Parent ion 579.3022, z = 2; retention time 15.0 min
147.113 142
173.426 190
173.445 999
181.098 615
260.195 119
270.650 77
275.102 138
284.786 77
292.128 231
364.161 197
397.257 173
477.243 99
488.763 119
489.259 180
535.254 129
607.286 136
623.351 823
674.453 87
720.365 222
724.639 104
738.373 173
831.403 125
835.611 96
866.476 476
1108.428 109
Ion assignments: y1 (147.11), y2 (260.20), b2-17 (275.10), b2 (292.13), internal PEH (364.16), y3 (397.26), internal PEHI (477.24), y8-18^2 (488.76), y8-17^2 (489.26), b4 (535.25), y5 (623.35), y6-18 (720.37), y6 (738.37), y7 (866.48)
Hits: {"YQKDPEHIK": 0.99}
Calculated monoisotopic mass: 1156.5877 Da; Intensity explained: 55%; Cleavages seen: 6 of 8; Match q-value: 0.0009; Source protein: ATP-dependent RNA helicase CshA (CD630_07610, Q189V7); Protein positions: 199-207; Observed mass: 1156.590 Da

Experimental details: The analysed material came from Clostridioides difficile 630. Bait RNAs coupled to adaptor-biotin streptavidin Dynabeads M-270; lysate applied, washed, eluted with LDS sample buffer; LC-MS/MS on Orbitrap Fusion. Recorded for this sample: strain: 630; material: cell lysate; extract: RNA-bait pull-down eluate (streptavidin beads). Protease for the digest: trypsin. Spectra were acquired by HCD fragmentation; the instrument was Orbitrap Fusion.